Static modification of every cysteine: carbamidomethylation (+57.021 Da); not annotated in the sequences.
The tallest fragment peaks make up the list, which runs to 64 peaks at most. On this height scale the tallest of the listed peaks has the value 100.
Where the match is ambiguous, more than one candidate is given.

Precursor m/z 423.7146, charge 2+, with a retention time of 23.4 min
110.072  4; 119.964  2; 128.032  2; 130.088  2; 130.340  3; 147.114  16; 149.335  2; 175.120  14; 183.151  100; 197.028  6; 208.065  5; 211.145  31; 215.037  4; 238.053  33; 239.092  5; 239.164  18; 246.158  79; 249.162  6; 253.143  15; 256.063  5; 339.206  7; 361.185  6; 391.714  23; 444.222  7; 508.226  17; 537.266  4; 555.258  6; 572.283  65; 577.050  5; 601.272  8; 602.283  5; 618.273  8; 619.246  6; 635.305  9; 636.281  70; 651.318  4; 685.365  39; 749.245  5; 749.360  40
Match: PLQM[Oxidation]DAR, probability 99%
Modified residues: oxidation on M4 | Mass error: +9.6 ppm | Intensity explained: 75% | Backbone bonds with an ion: 6 of 6 | Protein's organism: Homo sapiens | Precursor neutral mass: 845.415 Da
What each peak is: {"175.120": "y1", "183.151": "a2", "211.145": "b2", "246.158": "y2", "339.206": "b3", "361.185": "y3", "391.714": "precursor-CH4SO²⁺", "444.222": "y4-CH4SO", "508.226": "y4", "572.283": "y5-CH4SO", "601.272": "b5", "618.273": "y5-H2O", "636.281": "y5", "685.365": "y6-CH4SO", "749.360": "y6"}

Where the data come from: The sample was obtained from Homo sapiens. Note that fragmentation was by HCD.